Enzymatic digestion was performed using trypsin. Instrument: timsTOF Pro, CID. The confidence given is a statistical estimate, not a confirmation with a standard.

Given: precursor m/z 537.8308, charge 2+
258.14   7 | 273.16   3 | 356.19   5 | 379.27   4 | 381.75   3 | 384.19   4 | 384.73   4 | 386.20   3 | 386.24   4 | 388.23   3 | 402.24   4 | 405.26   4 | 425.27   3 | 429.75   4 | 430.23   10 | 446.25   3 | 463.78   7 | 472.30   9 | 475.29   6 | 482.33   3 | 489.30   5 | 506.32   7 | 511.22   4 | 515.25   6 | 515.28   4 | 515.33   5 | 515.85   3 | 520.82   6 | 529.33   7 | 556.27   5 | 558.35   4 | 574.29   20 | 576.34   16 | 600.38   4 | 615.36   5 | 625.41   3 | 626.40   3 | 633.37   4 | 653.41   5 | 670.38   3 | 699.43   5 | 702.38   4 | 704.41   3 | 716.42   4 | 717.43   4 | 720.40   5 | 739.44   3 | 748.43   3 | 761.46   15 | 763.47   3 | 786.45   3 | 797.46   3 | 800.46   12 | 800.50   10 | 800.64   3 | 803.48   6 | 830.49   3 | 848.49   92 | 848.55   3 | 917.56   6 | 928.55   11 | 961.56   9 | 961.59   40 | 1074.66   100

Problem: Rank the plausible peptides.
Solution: LISK(+57.02)TAEKK (prob. 90%)

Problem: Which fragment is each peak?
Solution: y3-H2O = 386.24 | internal TAEK = 430.23 | y4 = 475.29 | y5 = 576.34 | b5 = 600.38 | b6-H2O = 653.41 | y6 = 761.46 | b7 = 800.46 | y7-H2O = 830.49 | y7 = 848.49 | b8 = 928.55 | y8 = 961.56 | precursor = 1074.66

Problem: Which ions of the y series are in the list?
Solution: y4, y5, y6, y7 and y8.

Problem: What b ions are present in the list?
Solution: b5, b7 and b8.

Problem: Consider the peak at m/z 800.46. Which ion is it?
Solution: Identity of m/z 800.46: b7 - the first 7 residues (LISKTAE), charge 1+.